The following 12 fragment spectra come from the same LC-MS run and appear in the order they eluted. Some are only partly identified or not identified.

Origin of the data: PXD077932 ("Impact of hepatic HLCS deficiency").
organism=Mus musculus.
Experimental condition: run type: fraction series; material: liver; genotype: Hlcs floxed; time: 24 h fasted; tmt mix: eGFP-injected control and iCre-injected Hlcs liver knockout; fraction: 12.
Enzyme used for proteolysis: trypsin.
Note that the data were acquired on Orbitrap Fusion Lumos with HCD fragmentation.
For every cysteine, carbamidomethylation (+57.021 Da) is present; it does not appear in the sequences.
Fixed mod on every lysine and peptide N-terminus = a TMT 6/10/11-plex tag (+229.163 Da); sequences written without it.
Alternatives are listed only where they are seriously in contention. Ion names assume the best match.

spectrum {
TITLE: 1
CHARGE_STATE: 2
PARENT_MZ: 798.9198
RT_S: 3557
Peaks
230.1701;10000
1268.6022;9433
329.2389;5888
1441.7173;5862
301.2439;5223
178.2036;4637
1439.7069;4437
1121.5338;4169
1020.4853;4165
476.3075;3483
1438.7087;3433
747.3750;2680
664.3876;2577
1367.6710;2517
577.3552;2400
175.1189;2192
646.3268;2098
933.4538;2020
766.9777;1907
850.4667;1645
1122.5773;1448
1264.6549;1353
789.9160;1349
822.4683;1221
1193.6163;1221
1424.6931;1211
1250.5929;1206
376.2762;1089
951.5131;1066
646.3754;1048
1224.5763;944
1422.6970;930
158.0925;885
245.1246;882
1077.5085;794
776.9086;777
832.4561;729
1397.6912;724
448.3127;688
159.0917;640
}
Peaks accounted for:
175.1189 y1
646.3268 y8
747.3750 y9
933.4538 y10
1020.4853 y11
1121.5338 y12
1268.6022 y13
329.2389 b1
476.3075 b2
577.3552 b3
664.3876 b4
850.4667 b5
951.5131 b6
1122.5773 b9
1193.6163 b10
1264.6549 b11
158.0925 y1-NH3
245.1246 y2-NH3
1250.5929 y13-H2O
646.3754 b4-H2O
832.4561 b5-H2O
301.2439 a1
448.3127 a2
822.4683 a5
789.9160 prec-H2O++
159.0917 imm. W
230.1701 whole tag
Putative peptide: VFTSWTGGGAAASR
Confidence in the match: high

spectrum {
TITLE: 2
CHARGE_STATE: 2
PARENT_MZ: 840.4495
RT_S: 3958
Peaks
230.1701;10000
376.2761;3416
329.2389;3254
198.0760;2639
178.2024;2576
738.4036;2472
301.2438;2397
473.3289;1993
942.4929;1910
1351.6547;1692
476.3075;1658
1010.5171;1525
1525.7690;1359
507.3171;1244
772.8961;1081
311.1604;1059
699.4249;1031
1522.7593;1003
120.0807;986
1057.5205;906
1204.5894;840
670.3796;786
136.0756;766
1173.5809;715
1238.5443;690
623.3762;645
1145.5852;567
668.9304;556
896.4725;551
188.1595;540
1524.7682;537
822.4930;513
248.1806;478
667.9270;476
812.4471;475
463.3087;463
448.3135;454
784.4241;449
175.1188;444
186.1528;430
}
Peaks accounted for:
376.2761 y1
507.3171 y2
670.3796 y3
784.4241 y4
942.4929 y6
1057.5205 y7
1204.5894 y8
1351.6547 y9
329.2389 b1
476.3075 b2
623.3762 b3
738.4036 b4
896.4725 b6
1010.5171 b7
1173.5809 b8
301.2438 a1
448.3135 a2
1145.5852 a8
120.0807 imm. F
136.0756 imm. Y
230.1701 whole tag
Putative peptide: VFFDTGNYMK
Confidence in the match: high

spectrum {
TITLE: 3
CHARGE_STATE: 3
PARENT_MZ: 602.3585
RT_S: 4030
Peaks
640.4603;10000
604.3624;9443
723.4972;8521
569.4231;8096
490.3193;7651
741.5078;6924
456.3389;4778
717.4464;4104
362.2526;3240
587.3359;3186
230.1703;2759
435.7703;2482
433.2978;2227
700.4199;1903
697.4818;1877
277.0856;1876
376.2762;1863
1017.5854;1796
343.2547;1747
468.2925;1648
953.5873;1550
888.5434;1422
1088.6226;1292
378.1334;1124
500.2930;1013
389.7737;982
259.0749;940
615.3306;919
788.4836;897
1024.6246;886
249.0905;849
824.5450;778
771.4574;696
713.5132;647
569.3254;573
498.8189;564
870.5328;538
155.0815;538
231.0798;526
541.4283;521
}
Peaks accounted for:
376.2762 y1
433.2978 y2
490.3193 y3
604.3624 y4
717.4464 y5
788.4836 y6
343.2547 b1
456.3389 b2
569.4231 b3
640.4603 b4
741.5078 b5
888.5434 b6
1017.5854 b7
1088.6226 b8
587.3359 y4-NH3
700.4199 y5-NH3
771.4574 y6-NH3
723.4972 b5-H2O
824.5450 b6-CH4SO
870.5328 b6-H2O
953.5873 b7-CH4SO
1024.6246 b8-CH4SO
541.4283 a3
713.5132 a5
231.0798 internal-TM(+15.99)-H2O
249.0905 internal-TM(+15.99)
259.0749 internal-M(+15.99)E-H2O
277.0856 internal-M(+15.99)E
378.1334 internal-TM(+15.99)E
230.1703 whole tag
Putative peptide: LLLATM(+15.99)EALNGGK
Confidence in the match: high

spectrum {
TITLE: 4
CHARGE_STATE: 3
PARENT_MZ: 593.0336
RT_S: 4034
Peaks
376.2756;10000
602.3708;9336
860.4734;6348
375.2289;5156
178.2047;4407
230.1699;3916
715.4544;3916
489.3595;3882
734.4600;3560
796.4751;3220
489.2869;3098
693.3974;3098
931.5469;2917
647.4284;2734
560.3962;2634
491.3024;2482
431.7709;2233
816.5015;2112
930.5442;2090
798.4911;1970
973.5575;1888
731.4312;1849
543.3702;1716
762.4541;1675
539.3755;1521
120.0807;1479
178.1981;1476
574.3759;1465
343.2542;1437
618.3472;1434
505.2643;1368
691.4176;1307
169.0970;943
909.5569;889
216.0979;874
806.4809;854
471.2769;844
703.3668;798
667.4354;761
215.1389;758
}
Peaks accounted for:
376.2756 y1
489.3595 y2
560.3962 y3
647.4284 y4
734.4600 y5
489.2869 b3
602.3708 b4
715.4544 b5
816.5015 b6
930.5442 b7
543.3702 y3-NH3
471.2769 b3-H2O
798.4911 b6-H2O
574.3759 a4
215.1389 internal-TL
216.0979 internal-TN
230.1699 whole tag
Putative peptide: GTTLITNLSSALK
Confidence in the match: high

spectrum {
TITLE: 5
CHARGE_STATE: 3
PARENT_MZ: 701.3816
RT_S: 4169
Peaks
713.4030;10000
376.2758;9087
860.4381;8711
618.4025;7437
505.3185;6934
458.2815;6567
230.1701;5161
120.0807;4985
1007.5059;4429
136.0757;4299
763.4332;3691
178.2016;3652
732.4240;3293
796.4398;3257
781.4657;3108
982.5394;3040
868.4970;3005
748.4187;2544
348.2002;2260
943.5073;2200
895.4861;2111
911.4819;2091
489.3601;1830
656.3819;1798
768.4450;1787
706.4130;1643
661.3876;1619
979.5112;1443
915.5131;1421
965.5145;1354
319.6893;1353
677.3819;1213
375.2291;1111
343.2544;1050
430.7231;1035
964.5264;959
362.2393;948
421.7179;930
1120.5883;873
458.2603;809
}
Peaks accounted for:
376.2758 y1
505.3185 y2
618.4025 y3
781.4657 y4
868.4970 y5
982.5394 y6
343.2544 b1
458.2815 b2
656.3819 b4
713.4030 b5
860.4381 b6
1007.5059 b7
1120.5883 b8
964.5264 y6-H2O
965.5145 y6-NH3
796.4398 b6-CH4SO
943.5073 b7-CH4SO
979.5112 a7
120.0807 imm. F
136.0757 imm. Y
230.1701 whole tag
Putative peptide: LDPTGM(+15.99)FLNSYLEK
Confidence in the match: high

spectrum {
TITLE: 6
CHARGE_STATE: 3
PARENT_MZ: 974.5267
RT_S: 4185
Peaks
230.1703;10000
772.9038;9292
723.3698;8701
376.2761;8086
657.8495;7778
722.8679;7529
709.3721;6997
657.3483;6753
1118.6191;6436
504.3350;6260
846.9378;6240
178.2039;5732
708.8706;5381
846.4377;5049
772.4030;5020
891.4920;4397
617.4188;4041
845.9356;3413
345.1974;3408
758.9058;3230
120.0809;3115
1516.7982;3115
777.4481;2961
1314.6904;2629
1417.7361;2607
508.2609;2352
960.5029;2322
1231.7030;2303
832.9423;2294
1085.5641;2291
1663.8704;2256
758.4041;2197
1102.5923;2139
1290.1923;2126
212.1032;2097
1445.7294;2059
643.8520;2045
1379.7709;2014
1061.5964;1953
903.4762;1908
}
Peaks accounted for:
376.2761 y1
504.3350 y2
617.4188 y3
777.4481 y4
891.4920 y5
1061.5964 y7
1118.6191 y8
1231.7030 y9
345.1974 b1
508.2609 b2
1102.5923 b7
657.3483 b9++
722.8679 b10++
772.4030 b11++
845.9356 b12++
1085.5641 b7-NH3
212.1032 internal-PN
120.0809 imm. F
230.1703 whole tag
657.8495 b9++ 13C
723.3698 b10++ 13C
772.9038 b11++ 13C
846.4377 b12++ 13C
846.9378 b12++ 13C2
Putative peptide: DYPRPIMPNMVFIGGINCLQK
Confidence in the match: high

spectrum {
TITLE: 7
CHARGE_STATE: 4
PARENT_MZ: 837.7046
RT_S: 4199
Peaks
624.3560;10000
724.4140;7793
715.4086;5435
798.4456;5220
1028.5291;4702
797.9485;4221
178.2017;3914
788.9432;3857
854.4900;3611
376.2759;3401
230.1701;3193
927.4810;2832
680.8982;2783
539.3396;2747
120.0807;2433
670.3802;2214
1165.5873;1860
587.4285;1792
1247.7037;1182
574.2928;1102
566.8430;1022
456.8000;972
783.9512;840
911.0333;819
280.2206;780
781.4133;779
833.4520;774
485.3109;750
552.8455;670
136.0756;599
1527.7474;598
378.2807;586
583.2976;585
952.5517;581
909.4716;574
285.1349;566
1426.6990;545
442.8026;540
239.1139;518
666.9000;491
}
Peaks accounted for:
376.2759 y1
539.3396 y2
670.3802 y3
798.4456 y4
927.4810 y5
1028.5291 y6
1165.5873 y7
583.2976 y7++
1426.6990 y9
1527.7474 y10
587.4285 b1
456.8000 b4++
485.3109 b5++
566.8430 b6++
1247.7037 b7
624.3560 b7++
680.8982 b8++
724.4140 b9++
797.9485 b10++
854.4900 b11++
911.0333 b12++
781.4133 y4-NH3
909.4716 y5-H2O
574.2928 y7-H2O++
715.4086 b9-H2O++
788.9432 b10-H2O++
952.5517 b13-H2O++
833.4520 prec-NH3++++
239.1139 internal-HT
285.1349 internal-FH
120.0807 imm. F
136.0756 imm. Y
230.1701 whole tag
Putative peptide: KPVEGYDISFLITNFHTEQMYK
Confidence in the match: high

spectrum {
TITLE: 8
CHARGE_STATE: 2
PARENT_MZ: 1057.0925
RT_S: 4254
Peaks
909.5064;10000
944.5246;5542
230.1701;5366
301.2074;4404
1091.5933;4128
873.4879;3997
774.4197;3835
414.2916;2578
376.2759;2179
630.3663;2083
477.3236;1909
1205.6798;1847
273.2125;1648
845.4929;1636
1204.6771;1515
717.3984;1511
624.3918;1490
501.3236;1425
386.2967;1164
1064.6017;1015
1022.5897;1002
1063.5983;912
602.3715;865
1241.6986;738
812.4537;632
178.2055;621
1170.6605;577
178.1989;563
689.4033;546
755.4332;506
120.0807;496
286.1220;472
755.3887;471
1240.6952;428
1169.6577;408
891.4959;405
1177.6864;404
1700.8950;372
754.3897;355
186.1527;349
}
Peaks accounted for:
376.2759 y1
477.3236 y2
624.3918 y3
755.4332 y4
812.4537 y5
909.5064 y6
1022.5897 y7
1169.6577 y8
1240.6952 y9
301.2074 b1
414.2916 b2
501.3236 b3
630.3663 b4
717.3984 b5
774.4197 b6
873.4879 b7
944.5246 b8
1091.5933 b9
1204.6771 b10
891.4959 y6-H2O
273.2125 a1
386.2967 a2
602.3715 a4
689.4033 a5
845.4929 a7
1063.5983 a9
286.1220 internal-PGM
120.0807 imm. F
230.1701 whole tag
1064.6017 a9 13C
1170.6605 y8 13C
1205.6798 b10 13C
Putative peptide: AISESGVAFIPGMFTK
Confidence in the match: high

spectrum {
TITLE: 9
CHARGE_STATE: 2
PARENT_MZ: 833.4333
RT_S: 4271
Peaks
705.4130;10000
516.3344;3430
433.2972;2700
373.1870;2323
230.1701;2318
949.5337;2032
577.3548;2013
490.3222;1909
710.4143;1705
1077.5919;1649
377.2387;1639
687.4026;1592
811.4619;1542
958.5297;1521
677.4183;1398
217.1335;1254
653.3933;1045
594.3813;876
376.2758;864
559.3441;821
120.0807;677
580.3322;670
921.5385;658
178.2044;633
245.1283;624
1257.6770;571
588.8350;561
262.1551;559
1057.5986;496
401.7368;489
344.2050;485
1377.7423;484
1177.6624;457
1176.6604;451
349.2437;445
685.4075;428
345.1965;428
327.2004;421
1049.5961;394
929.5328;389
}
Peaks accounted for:
345.1965 b1
685.4075 b4
929.5328 b6
120.0807 imm. F
230.1701 whole tag
Putative peptide: DIINMLFYHDR
Confidence in the match: fairly high
Probably mixed in: FLSQPFQVAEVFTGHM(+15.99)GK (3+, m/z 833.12): y1 376.2758, y2 433.2972, b2 490.3222, b3 577.3548, y3 580.3322, b4 705.4130, b6 949.5337, b7 1077.5919, b8 1176.6604

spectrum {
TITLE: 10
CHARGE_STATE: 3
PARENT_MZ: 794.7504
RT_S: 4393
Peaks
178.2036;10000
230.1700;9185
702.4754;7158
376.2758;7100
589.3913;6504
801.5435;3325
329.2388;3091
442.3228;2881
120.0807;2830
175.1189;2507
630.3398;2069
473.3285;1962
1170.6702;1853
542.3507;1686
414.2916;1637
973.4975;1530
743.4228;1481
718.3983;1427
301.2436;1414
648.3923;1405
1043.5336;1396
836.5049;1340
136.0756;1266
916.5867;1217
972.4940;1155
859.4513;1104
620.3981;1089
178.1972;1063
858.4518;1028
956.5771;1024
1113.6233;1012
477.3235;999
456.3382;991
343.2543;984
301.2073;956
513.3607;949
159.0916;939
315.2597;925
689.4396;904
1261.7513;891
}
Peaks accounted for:
175.1189 y1
329.2388 b1
442.3228 b2
589.3913 b3
702.4754 b4
801.5435 b5
630.3398 y6-CH4SO
743.4228 y7-CH4SO
858.4518 y8-CH4SO
972.4940 y9-CH4SO
1043.5336 y10-CH4SO
301.2436 a1
120.0807 imm. F
230.1700 whole tag
859.4513 y8-CH4SO 13C
Putative peptide: VIFLVNSGSEANDLAM(+15.99)VMAR
Confidence in the match: low
Not ruled out: VIFLVNSGSEANDLAMVM(+15.99)AR - very low

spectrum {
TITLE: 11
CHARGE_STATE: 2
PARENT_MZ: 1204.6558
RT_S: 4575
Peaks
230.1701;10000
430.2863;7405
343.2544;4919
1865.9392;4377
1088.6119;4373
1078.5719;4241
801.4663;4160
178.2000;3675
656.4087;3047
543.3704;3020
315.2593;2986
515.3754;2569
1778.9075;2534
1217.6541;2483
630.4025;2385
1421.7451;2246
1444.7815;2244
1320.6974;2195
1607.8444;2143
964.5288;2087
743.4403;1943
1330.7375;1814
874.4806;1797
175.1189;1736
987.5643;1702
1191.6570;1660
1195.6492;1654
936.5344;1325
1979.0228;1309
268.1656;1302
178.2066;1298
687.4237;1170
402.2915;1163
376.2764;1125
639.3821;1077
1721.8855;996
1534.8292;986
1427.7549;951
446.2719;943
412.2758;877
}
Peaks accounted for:
175.1189 y1
446.2719 y4
656.4087 y6
743.4403 y7
874.4806 y8
987.5643 y9
1088.6119 y10
1217.6541 y11
1330.7375 y12
1444.7815 y13
1607.8444 y14
1721.8855 y15
1778.9075 y16
1865.9392 y17
1979.0228 y18
343.2544 b1
430.2863 b2
543.3704 b3
630.4025 b4
687.4237 b5
801.4663 b6
964.5288 b7
1078.5719 b8
1191.6570 b9
1320.6974 b10
1421.7451 b11
1534.8292 b12
639.3821 y6-NH3
1427.7549 y13-NH3
412.2758 b2-H2O
315.2593 a1
402.2915 a2
515.3754 a3
936.5344 a7
1195.6492 prec-H2O++
268.1656 internal-PLG
230.1701 whole tag
Putative peptide: LSISGNYNLETLMSPLGITR
Confidence in the match: high

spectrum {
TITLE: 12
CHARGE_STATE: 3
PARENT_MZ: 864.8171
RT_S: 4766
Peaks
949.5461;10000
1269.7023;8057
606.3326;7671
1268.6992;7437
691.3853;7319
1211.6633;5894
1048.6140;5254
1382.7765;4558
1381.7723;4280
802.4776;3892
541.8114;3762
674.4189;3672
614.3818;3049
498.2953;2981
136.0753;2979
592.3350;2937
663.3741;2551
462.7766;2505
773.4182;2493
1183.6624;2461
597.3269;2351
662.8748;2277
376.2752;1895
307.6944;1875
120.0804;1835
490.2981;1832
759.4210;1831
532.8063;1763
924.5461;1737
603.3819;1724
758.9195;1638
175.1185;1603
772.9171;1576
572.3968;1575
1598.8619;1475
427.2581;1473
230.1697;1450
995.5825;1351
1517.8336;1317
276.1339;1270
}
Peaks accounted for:
175.1185 y1
490.2981 y4
603.3819 y5
674.4189 y6
802.4776 y7
949.5461 y8
1048.6140 y9
1268.6992 y11
614.3818 b3
307.6944 b3++
427.2581 b6++
924.5461 b7
462.7766 b7++
995.5825 b8
498.2953 b8++
541.8114 b9++
1211.6633 b10
606.3326 b10++
662.8748 b11++
1381.7723 b12
691.3853 b12++
772.9171 b13++
532.8063 b9-H2O++
597.3269 b10-H2O++
1183.6624 a10
276.1339 internal-FQ
120.0804 imm. F
136.0753 imm. Y
230.1697 whole tag
663.3741 b11++ 13C
773.4182 b13++ 13C
1269.7023 y11 13C
1382.7765 b12 13C
Putative peptide: LRDPAAAASELGYVFQAITLTR
Confidence in the match: high